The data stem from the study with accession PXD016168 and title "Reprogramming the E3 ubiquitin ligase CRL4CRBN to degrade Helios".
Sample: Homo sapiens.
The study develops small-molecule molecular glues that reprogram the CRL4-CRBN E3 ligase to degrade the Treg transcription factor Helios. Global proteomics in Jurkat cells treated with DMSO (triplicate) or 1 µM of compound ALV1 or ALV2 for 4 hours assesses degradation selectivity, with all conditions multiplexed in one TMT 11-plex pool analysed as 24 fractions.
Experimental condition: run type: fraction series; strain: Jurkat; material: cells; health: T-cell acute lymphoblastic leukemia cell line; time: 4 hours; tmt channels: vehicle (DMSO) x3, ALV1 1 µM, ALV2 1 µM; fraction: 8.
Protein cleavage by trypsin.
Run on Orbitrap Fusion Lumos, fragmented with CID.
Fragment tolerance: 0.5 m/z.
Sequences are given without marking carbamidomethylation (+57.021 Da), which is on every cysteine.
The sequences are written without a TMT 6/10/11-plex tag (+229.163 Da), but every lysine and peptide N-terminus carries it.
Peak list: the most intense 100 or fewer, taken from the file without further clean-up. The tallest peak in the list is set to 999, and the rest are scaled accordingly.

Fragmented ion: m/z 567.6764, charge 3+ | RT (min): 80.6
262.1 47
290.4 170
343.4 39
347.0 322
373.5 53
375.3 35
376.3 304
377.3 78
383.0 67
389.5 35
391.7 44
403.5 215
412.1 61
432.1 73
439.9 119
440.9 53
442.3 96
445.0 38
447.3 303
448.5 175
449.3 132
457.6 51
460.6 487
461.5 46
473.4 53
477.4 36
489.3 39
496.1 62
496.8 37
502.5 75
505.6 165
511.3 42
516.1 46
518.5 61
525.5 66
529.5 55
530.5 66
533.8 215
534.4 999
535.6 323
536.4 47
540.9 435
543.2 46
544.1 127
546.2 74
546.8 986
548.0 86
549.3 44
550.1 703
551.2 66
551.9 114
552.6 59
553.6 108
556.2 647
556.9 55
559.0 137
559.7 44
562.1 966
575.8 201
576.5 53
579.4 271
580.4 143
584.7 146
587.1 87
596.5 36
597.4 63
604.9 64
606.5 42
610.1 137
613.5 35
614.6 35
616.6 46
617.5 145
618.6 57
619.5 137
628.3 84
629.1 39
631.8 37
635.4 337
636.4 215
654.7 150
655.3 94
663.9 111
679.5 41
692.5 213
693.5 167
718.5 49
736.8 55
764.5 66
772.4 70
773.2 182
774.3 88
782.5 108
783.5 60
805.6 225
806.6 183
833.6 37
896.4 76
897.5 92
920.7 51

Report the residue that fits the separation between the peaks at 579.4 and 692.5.
The gap equals 113.1 and corresponds to leucine or isoleucine (L/I), which has a residue mass of 113.1.

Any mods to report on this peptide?
Yes, specifically oxidation on M7.

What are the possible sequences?
IVHILNM[Oxidation]TSAK (firm)

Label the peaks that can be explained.
y_3 534.4
b_6^2 460.6
y_4 635.4
y_3 isotope 535.6
b_4^2 347.0
y_1 376.3
y_2 447.3
b_3 579.4
b_5 805.6
b_5^2 403.5
b_7^2 533.8
b_4 692.5
b_3^2 290.4
y_7^2 505.6
b_8^2 584.7
y_6-18^2 439.9
y_5 782.5
b_2 442.3
y_1 isotope 377.3
y_6 896.4
y_5 isotope 783.5
y_5^2 391.7
b_1 343.4

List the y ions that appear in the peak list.
y1, y2, y3, y4, y5, y6 and y7.

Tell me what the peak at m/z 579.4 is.
The annotation at m/z 579.4 is b_3, which stands for the first 3 residues (IVH), charge 1+.